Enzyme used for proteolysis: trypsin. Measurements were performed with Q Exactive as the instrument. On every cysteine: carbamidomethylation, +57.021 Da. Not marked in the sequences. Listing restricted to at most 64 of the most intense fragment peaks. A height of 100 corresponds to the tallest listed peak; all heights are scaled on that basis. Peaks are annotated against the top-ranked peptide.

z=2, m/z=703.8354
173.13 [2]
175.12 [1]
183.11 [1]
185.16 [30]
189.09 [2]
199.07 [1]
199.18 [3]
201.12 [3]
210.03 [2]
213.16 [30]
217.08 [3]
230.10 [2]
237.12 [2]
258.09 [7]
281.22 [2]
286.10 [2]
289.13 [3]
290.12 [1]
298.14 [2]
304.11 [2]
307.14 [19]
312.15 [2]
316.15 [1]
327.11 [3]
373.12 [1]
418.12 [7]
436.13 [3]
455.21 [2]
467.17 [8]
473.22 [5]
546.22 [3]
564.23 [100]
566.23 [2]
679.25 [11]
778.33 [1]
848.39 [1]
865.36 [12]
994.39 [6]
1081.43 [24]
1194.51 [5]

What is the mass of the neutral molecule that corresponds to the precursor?
Evaluating 2 × (m/z − 1.00728) gives 1405.656 Da.

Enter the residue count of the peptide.
Residue count: 12.

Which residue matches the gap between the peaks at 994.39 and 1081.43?
Measured gap 87.04 versus residue mass 87.03: a match to serine (S).

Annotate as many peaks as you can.
173.13: internal IS-28 | 183.11: internal IS-18 | 185.16: a_2 | 189.09: internal SE-28 | 199.07: internal SE-18 | 201.12: internal IS | 213.16: b_2 | 217.08: internal SE | 230.10: internal PC-28 | 258.09: internal PC | 286.10: internal SES-18 | 289.13: y_2-18 | 290.12: y_2-17 | 298.14: internal ESV-18 | 304.11: internal SES | 307.14: y_2 | 312.15: internal VDP | 316.15: internal ESV | 373.12: internal DPC | 418.12: internal PCC | 467.17: y_3 | 546.22: y_4-18 | 564.23: y_4 | 679.25: y_5 | 778.33: y_6 | 865.36: y_7 | 994.39: y_8 | 1081.43: y_9 | 1194.51: y_10

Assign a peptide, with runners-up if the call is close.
{"VLISESVDPCCK": "99%"}

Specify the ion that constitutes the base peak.
m/z 564.23 represents y_4, namely the last 4 residues (PCCK), charge 1+.

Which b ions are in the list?
b2.

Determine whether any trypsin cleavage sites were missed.
It has none.

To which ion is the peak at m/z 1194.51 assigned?
It is y_10 at m/z 1194.51: the last 10 residues (ISESVDPCCK), charge 1+.